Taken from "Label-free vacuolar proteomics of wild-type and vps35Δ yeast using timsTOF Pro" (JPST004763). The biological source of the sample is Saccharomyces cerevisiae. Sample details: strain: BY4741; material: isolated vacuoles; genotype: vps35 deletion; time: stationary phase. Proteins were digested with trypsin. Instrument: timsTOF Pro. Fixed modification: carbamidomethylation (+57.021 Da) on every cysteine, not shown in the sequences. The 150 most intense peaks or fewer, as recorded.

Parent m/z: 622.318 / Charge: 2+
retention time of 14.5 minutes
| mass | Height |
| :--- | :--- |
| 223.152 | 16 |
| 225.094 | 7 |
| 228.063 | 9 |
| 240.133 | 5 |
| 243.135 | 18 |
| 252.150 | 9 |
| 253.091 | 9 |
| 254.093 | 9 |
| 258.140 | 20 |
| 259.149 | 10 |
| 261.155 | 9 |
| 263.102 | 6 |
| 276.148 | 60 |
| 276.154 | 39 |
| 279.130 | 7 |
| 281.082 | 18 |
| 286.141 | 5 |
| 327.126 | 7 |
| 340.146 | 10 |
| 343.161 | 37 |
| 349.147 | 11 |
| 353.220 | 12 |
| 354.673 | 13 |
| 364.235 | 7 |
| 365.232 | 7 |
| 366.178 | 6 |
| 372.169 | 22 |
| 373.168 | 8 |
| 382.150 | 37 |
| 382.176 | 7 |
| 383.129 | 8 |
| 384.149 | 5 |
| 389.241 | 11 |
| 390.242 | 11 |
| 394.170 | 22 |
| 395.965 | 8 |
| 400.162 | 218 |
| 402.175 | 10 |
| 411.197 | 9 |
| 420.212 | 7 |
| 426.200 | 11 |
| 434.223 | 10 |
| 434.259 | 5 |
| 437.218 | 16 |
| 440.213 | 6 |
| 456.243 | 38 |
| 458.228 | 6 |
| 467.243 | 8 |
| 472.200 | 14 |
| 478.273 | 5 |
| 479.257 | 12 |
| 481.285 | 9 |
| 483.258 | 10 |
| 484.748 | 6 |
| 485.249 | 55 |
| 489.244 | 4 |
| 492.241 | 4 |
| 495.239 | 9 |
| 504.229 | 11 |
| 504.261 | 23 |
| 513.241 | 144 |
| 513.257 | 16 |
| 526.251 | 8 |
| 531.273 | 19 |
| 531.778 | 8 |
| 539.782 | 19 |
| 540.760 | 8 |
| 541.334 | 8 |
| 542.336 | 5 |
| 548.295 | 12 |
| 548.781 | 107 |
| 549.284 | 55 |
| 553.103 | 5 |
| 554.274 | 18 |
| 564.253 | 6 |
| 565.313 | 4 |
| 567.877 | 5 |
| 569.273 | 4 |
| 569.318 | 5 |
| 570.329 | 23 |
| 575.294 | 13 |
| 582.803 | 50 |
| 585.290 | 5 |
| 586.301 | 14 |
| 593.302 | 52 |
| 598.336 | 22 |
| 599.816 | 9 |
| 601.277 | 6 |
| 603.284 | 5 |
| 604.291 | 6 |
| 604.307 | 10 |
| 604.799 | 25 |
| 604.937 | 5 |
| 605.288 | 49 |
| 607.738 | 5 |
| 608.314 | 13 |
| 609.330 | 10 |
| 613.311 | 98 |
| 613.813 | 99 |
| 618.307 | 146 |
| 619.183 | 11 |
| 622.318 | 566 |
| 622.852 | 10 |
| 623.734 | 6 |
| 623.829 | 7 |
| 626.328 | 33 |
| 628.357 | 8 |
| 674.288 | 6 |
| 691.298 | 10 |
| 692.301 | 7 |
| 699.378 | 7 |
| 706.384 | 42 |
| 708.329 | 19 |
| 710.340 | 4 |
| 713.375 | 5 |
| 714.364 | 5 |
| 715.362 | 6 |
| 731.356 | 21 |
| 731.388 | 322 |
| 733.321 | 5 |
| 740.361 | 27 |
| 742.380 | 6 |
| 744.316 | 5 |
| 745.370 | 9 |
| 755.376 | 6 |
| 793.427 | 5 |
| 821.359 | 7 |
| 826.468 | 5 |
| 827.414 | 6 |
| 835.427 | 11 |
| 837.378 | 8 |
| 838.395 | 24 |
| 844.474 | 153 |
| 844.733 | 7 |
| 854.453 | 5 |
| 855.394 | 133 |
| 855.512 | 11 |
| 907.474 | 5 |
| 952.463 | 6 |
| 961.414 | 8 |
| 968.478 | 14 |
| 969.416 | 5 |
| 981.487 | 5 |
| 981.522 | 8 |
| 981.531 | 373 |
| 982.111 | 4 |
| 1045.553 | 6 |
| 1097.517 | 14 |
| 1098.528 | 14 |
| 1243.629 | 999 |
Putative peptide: FDHLINDLEK (prob. 0.99)
Modifications: none; Theoretical neutral mass: 1242.6245 Da; Cleavages seen: 9 of 9; Observed mass: 1242.621 Da
Assignments: internal DH (253.091) | y2-H2O (258.140) | b2 (263.102) | y2 (276.154) | internal IND (343.161) | internal HLI (364.235) | a3 (372.169) | b3-H2O (382.150) | y3 (389.241) | b3 (400.162) | internal LIND (456.243) | internal NDLE (472.200) | internal HLIN (478.273) | internal DHLI (479.257) | b8^2 (484.748) | a4 (485.249) | b4-H2O (495.239) | y4 (504.261) | b4 (513.241) | y9-H2O^2 (539.782) | y9^2 (548.781) | y9^2 iso1 (549.284) | y5-NH3 (601.277) | b5-H2O (608.314) | prec-H2O^2 (613.311) | prec-H2O^2 iso1 (613.813) | y5 (618.307) | prec^2 (622.318) | b5 (626.328) | y6-H2O (713.375) | y6-NH3 (714.364) | y6 (731.388) | b6 (740.361) | y7-H2O (826.468) | b7-H2O (837.378) | y7 (844.474) | b7 (855.394) | b8 (968.478) | y8 (981.531) | b9 (1097.517) | b9 iso1 (1098.528) | prec (1243.629)